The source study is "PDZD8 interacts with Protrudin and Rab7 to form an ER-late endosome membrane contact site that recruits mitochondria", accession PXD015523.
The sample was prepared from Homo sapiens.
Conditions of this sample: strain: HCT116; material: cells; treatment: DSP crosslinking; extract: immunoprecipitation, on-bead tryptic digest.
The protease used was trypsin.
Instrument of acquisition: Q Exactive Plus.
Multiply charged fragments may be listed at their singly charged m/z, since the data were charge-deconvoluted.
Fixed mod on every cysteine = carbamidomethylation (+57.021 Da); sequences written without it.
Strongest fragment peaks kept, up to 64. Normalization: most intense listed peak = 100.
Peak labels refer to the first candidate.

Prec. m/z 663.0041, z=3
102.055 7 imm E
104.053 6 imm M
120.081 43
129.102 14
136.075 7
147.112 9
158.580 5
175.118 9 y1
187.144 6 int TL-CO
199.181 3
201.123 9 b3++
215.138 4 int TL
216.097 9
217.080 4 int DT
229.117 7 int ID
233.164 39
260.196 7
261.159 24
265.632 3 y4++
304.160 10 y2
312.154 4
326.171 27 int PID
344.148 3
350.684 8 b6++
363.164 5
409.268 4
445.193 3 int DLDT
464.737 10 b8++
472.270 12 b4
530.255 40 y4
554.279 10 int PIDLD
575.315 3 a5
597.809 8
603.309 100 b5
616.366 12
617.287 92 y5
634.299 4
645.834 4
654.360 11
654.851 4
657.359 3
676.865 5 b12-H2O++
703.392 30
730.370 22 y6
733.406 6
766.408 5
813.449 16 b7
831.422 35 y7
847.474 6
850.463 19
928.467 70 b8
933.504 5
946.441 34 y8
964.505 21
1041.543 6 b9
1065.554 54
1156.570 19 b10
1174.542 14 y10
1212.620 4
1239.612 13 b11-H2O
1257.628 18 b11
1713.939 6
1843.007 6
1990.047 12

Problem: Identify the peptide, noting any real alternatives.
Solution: RMLAMPIDLDTLSPEER [almost certain]

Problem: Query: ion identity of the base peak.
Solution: The identity of the m/z 603.309 peak is b5: the first 5 residues (RMLAM), charge 1+.

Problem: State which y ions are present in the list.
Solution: y1, y2, y4, y5, y6, y7, y8 and y10.

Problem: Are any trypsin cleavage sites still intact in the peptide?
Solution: Yes: after R1 (1 in all).

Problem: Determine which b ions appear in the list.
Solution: b3, b4, b5, b6, b7, b8, b9, b10 and b11.